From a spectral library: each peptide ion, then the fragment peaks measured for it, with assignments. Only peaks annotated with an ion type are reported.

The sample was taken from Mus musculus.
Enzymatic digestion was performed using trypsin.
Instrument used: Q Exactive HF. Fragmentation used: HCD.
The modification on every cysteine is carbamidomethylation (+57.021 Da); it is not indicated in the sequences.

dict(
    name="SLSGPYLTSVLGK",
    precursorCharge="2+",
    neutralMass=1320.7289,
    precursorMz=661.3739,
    peak_mz=[145.061, 147.113, 155.082, 173.129, 186.124, 187.108, 201.124, 204.135, 224.103, 233.129, 242.114, 261.124, 270.145, 288.156, 317.219, 318.145, 327.167, 374.209, 401.239, 416.288, 480.282, 489.288, 503.318, 517.798, 552.313, 604.368, 700.369, 717.452, 880.517, 977.569, 1034.590, 1103.613, 1121.621],
    ab=[4, 7, 3, 100, 3, 2, 33, 15, 4, 9, 3, 7, 5, 7, 11, 5, 4, 2, 2, 5, 2, 18, 10, 2, 2, 27, 2, 22, 13, 21, 20, 2, 38],
    annotation=["internal SG", "y(1)", "internal GP", "a(2)", "y(2)-H2O", "y(2)-NH3", "b(2)", "y(2)", "internal SGP-H2O", "internal PY-CO", "internal SGP", "internal PY", "b(3)-H2O", "b(3)", "y(3)", "internal GPY", "b(4)-H2O", "internal PYL", "internal LTSV", "y(4)", "y(9)-H2O^2", "y(9)^2", "y(5)", "y(10)^2", "y(11)-H2O^2", "y(6)", "b(7)-H2O", "y(7)", "y(8)", "y(9)", "y(10)", "y(11)-H2O", "y(11)"]
)
Match probability: 0.99

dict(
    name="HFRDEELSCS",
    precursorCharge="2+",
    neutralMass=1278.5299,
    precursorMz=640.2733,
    peak_mz=[248.070, 257.142, 266.081, 285.135, 353.115, 407.678, 464.220, 498.731, 507.737, 556.263, 578.744, 814.349, 927.435, 986.468, 995.417, 996.457, 1014.459, 1142.475],
    ab=[84, 20, 100, 28, 27, 70, 87, 60, 82, 28, 25, 100, 69, 22, 41, 98, 48, 27],
    annotation=["y(2)-H2O", "a(2)", "y(2)", "b(2)", "y(3)", "b(6)^2", "b(7)^2", "b(8)-H2O^2", "b(8)^2", "b(4)", "b(9)-H2O^2", "b(6)", "b(7)", "a(8)", "y(8)", "b(8)-H2O", "b(8)", "y(9)"]
)
Match probability: 0.99

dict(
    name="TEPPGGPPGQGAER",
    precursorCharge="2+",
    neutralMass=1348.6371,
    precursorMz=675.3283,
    peak_mz=[175.120, 203.103, 212.103, 231.097, 252.135, 309.155, 406.208, 511.755, 539.252, 560.281, 714.354, 811.409, 868.432, 925.450, 1022.502, 1119.557],
    ab=[3, 3, 1, 5, 1, 2, 4, 17, 1, 100, 3, 5, 2, 6, 12, 4],
    annotation=["y(1)", "a(2)", "internal PGG", "b(2)", "internal PPG", "internal PPGG", "y(8)^2", "y(11)^2", "b(6)", "y(5)", "y(7)", "y(8)", "y(9)", "y(10)", "y(11)", "y(12)"]
)
Match probability: 0.99

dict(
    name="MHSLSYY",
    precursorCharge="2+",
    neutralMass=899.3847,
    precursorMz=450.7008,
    peak_mz=[182.081, 241.112, 269.107, 320.173, 338.129, 338.183, 345.145, 356.139, 441.228, 469.224, 528.261, 538.245, 556.255, 691.322, 701.308, 719.319],
    ab=[100, 5, 59, 3, 12, 3, 7, 22, 3, 5, 3, 31, 15, 5, 10, 4],
    annotation=["y(1)", "a(2)", "b(2)", "internal HSL-H2O", "b(3)-H2O", "internal HSL", "y(2)", "b(3)", "a(4)", "b(4)", "a(5)", "b(5)-H2O", "b(5)", "a(6)", "b(6)-H2O", "b(6)"]
)
Match probability: 0.98